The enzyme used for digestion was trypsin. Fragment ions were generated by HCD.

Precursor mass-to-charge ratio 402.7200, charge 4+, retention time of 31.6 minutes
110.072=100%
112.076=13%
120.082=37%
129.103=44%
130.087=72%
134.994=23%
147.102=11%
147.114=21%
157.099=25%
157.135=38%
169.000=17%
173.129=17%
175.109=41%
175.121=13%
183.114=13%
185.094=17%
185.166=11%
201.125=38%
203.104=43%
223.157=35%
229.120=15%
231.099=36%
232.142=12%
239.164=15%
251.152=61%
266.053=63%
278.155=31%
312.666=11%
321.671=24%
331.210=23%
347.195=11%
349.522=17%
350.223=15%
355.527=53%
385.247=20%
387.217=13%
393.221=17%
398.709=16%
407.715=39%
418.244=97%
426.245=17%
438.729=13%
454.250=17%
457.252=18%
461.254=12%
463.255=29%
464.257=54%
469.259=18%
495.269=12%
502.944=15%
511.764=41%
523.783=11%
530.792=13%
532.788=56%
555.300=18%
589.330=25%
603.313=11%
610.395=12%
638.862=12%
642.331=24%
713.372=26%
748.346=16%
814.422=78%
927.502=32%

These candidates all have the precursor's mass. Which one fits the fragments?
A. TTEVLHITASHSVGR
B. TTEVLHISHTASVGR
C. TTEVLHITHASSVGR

Candidate A: TTEVLHITASHSVGR.

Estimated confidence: almost certain
Peak assignments: 110.072: Imm-H, 129.103: int VG-CO, 157.099: int VG, 175.109: a2, 175.121: y1, 185.094: b2-H2O, 201.125: int EV-CO, 203.104: b2, 223.157: int LH-CO, 229.120: int EV, 231.099: int TE, 232.142: y2, 251.152: int LH, 278.155: y5++, 312.666: y6-H2O++, 321.671: y6++, 331.210: y3, 350.223: int VLH, 355.527: y10+++, 393.221: y11+++, 398.709: y8-H2O++, 407.715: y8++, 418.244: y4, 426.245: y12+++, 464.257: y9++, 469.259: y13+++, 502.944: y14+++, 523.783: y10-H2O++, 532.788: y10++, 555.300: y5, 589.330: y11++, 638.862: y12++, 642.331: y6, 713.372: y7, 814.422: y8, 927.502: y9